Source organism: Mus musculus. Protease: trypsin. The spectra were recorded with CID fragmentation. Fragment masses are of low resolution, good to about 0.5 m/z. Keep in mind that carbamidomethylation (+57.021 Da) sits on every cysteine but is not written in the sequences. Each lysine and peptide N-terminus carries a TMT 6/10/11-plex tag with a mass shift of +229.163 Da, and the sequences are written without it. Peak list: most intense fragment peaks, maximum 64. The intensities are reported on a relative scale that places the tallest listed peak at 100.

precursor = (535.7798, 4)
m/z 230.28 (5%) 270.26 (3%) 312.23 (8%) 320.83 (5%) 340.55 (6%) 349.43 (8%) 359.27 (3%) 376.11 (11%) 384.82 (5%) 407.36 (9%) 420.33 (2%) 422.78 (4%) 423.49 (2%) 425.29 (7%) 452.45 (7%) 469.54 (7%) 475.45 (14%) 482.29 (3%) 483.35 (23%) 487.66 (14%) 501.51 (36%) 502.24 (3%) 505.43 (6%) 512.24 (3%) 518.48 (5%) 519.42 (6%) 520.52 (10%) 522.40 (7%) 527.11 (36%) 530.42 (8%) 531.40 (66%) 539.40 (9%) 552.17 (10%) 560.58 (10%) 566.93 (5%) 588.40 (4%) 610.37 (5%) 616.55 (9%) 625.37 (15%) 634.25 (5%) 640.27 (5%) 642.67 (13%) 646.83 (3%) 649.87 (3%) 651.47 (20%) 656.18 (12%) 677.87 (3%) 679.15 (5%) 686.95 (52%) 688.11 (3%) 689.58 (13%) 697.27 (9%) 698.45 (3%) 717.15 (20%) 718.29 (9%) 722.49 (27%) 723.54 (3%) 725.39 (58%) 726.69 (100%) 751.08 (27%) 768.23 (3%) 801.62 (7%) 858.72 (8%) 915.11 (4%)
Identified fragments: 312.23 y2; 349.43 y6(2+); 425.29 y3; 475.45 y13(3+); 501.51 b7(2+); 531.40 prec-H2O(4+); 539.40 y4; 588.40 b4; 640.27 y5; 651.47 b10(2+); 656.18 b17(3+); 686.95 b11(2+); 697.27 y6; 698.45 y6 iso1; 717.15 b5; 718.29 b5 iso1; 722.49 b12(2+); 751.08 b13(2+); 915.11 b16(2+)
Top candidate: ASAEEERPTTAAGTNLHR
ID confidence: 99%
Modifications: only the fixed ones
Explained intensity: 42%
Bond coverage: 11 of 17
Taxon: Mus musculus
Neutral mass: 2139.090 Da
Order not shown by the fragments: A1-E4, E6-R7, P8-T10